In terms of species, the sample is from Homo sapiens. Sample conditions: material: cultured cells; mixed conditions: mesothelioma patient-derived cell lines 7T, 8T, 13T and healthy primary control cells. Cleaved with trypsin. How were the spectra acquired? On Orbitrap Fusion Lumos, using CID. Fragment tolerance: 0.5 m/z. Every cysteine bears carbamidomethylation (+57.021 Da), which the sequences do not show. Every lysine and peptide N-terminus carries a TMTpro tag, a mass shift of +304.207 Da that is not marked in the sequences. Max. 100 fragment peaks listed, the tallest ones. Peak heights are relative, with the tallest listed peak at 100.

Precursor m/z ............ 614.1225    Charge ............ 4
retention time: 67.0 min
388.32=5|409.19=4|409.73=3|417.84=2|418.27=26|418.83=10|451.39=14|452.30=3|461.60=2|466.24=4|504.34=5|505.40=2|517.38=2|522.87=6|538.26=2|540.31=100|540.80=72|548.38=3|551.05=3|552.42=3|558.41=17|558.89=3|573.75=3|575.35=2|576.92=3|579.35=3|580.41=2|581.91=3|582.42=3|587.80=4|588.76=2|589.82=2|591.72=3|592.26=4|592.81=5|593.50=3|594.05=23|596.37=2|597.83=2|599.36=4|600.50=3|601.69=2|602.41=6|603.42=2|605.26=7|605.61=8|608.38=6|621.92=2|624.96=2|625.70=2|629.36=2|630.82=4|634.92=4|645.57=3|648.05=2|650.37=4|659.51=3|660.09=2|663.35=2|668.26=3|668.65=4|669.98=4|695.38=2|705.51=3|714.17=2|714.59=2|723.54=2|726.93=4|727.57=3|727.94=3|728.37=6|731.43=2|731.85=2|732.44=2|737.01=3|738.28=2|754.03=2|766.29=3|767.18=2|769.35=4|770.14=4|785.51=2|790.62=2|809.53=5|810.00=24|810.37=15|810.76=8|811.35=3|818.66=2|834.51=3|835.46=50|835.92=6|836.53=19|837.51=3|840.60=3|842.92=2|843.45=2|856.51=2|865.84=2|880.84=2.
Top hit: QQQEILAAKPWTK - 99%
PTMs: only the fixed ones; Molecular formula: C94[13C]21H188N22[15N]6O29; Calculated monoisotopic mass: 2452.4624 Da; Precursor error: -0.6 ppm; Explained intensity: 24%; Bonds covered: 5 of 12; Measured neutral mass: 2452.461 Da
Interpreted peaks: y4++ = 418.27, y1 = 451.39, y1 M+1 = 452.30, y2 = 552.42, b7++ = 558.41, b8++ = 594.05, b9++ = 810.00, y4 = 835.46